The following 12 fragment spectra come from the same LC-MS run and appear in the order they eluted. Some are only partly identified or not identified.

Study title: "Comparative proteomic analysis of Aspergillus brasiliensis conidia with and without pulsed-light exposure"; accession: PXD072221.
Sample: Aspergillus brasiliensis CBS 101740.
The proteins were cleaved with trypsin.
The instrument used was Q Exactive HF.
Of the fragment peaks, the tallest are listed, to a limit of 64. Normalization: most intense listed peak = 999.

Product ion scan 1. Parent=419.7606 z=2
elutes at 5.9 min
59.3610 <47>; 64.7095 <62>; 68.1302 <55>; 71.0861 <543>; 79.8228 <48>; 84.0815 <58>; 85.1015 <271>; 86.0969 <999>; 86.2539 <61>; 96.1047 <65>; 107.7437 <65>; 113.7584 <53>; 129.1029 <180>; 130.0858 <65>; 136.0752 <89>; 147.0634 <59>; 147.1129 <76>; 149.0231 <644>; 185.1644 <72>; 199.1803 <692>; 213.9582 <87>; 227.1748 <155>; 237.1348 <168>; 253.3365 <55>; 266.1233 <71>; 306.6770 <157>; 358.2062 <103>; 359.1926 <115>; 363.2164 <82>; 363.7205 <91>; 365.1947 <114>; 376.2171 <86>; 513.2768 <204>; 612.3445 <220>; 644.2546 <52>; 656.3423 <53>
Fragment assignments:
- 147.1129: y1
- 376.2171: y3
- 513.2768: y4
- 612.3445: y5
- 306.6770: y5(2+)
- 363.2164: y6(2+)
- 227.1748: b2
- 129.1029: y1-18
- 130.0858: y1-17
- 358.2062: y3-18
- 359.1926: y3-17
- 199.1803: a2
- 237.1348: internal VH
- 266.1233: internal HQ
- 365.1947: internal VHQ
- 84.0815: Imm-K-17
- 86.0969: Imm-L/I
Likeliest peptide: LIVHQTK
Confidence: 90%
Also possible: n/a

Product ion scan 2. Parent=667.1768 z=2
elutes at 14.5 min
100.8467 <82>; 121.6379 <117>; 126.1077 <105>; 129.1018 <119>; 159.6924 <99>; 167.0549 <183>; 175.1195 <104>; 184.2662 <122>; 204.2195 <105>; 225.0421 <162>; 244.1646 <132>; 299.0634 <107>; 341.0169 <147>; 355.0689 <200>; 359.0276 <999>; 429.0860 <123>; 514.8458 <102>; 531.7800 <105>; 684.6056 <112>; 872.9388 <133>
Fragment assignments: none
Likeliest peptide: unassigned

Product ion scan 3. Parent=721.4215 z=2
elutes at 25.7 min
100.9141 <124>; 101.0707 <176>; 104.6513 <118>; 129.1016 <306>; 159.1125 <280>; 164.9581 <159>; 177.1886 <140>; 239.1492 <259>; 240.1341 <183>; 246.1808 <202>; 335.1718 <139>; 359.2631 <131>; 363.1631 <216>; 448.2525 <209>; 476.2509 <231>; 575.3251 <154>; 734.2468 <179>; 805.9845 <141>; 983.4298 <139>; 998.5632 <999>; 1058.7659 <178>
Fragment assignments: none
Likeliest peptide: no reliable match

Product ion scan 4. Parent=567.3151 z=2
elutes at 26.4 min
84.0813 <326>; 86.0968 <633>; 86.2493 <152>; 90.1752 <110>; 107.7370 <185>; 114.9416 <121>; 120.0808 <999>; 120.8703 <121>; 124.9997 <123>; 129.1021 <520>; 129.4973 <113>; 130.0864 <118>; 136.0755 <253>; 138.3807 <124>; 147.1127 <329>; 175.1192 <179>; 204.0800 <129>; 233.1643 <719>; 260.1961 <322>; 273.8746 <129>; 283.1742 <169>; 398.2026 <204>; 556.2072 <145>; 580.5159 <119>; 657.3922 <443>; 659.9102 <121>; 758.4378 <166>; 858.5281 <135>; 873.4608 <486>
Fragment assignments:
- 147.1127: y1
- 260.1961: y2
- 657.3922: y6
- 758.4378: y7
- 873.4608: y8
- 129.1021: y1-18
- 130.0864: y1-17
- 233.1643: a2
- 283.1742: internal PGK
- 398.2026: internal PGKD
- 84.0813: Imm-K-17
- 86.0968: Imm-L/I
- 120.0808: Imm-F
Likeliest peptide: FLDTPGKDLK
Confidence: 90%
Also possible: n/a

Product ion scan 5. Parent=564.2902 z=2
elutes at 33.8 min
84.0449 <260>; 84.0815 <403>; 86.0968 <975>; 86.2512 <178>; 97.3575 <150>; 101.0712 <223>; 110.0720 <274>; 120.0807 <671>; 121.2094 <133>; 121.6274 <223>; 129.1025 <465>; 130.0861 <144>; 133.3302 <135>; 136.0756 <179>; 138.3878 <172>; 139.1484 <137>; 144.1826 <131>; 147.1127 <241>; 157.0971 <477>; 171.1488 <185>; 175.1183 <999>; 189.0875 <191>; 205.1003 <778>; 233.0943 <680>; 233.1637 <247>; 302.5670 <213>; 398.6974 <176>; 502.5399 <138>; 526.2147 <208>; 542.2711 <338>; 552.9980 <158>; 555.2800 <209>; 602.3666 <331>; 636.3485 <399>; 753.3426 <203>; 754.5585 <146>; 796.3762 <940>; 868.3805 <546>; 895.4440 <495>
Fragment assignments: none
Likeliest peptide: no reliable match

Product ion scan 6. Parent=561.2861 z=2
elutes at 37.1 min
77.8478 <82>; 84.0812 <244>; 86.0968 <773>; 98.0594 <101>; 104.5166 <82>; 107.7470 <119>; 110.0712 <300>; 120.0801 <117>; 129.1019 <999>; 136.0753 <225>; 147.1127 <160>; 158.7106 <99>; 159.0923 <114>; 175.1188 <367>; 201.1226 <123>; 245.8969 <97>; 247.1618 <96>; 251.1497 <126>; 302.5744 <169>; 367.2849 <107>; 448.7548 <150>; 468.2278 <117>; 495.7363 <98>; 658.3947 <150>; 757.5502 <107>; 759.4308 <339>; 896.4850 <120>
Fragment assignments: none
Likeliest peptide: no reliable match

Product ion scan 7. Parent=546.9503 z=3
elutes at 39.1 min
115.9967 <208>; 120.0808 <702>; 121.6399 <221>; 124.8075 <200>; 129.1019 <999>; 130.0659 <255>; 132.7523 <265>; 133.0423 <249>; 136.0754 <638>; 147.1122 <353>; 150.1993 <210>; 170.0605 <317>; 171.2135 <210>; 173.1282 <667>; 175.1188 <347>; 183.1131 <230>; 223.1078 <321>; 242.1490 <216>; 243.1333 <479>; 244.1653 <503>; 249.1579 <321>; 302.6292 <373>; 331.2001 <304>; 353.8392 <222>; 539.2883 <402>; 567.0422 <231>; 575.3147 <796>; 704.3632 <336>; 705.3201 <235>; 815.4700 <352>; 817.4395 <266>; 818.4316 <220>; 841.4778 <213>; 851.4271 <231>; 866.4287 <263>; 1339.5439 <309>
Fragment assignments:
- 147.1122: y1
- 244.1653: y2
- 331.2001: y3
- 575.3147: y5
- 704.3632: y6
- 817.4395: y7
- 129.1019: y1-18
- 705.3201: b6-18
- 223.1078: a2
- 120.0808: Imm-F
- 136.0754: Imm-Y
Likeliest peptide: SYKDQTVIEPFSPK
Confidence: 90%
Also possible: n/a

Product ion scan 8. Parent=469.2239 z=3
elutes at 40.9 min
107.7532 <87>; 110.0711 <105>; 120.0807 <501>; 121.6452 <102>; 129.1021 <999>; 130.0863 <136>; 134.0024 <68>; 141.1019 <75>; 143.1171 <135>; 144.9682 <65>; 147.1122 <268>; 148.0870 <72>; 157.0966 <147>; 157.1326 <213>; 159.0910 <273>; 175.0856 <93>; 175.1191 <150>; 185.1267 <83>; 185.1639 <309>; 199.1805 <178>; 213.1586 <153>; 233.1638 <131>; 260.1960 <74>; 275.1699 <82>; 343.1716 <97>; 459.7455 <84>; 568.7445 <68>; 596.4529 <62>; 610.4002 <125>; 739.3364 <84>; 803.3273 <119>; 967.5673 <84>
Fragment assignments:
- 147.1122: y1
- 275.1699: y2
- 803.3273: y6
- 568.7445: y8(2+)
- 157.0966: b2
- 130.0863: y1-17
- 739.3364: y6-64
- 129.1021: a2
- 185.1639: internal VL-28
- 213.1586: internal VL
- 110.0711: Imm-H
- 120.0807: Imm-F
- 159.0910: Imm-W
Likeliest peptide: GVLFWHEM[+15.9949]DQK
Confidence: 90%
Also possible: n/a

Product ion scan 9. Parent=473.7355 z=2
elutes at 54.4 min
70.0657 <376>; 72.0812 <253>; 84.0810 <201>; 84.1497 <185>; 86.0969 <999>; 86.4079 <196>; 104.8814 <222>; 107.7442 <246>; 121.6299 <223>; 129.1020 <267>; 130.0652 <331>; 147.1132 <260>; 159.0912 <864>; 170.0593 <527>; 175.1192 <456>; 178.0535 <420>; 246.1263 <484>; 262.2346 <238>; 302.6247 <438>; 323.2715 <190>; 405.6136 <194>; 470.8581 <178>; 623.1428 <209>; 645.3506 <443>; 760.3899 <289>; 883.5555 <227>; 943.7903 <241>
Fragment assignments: none
Likeliest peptide: unidentified

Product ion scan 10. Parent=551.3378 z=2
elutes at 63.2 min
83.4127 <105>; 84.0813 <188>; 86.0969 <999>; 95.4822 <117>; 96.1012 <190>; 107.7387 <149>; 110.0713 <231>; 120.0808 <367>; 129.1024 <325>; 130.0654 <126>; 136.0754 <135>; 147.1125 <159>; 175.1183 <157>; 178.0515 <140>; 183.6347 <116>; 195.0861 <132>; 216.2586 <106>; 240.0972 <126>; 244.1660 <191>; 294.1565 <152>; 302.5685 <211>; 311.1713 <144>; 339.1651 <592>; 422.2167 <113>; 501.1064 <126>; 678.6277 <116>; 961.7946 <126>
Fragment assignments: none
Likeliest peptide: not identified

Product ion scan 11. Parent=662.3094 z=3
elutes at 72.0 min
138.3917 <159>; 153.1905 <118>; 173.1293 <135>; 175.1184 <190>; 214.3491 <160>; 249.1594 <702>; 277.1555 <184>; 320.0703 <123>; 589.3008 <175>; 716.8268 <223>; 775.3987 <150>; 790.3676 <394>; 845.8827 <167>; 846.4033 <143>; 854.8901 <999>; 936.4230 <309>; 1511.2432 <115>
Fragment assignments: none
Likeliest peptide: no peptide assigned

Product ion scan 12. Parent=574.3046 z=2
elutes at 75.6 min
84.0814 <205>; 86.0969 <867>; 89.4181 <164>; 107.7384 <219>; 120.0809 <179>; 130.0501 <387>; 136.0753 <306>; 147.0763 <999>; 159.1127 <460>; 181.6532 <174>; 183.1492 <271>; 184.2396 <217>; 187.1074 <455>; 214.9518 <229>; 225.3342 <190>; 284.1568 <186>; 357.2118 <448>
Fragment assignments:
- 147.0763: y1
- 357.2118: y3
- 187.1074: b2
- 130.0501: y1-17
- 159.1127: a2
- 86.0969: Imm-L/I
- 120.0809: Imm-F
Likeliest peptide: SVTFGGIEPLQ
Confidence: 45%
Also possible: anything else (confidence 55%)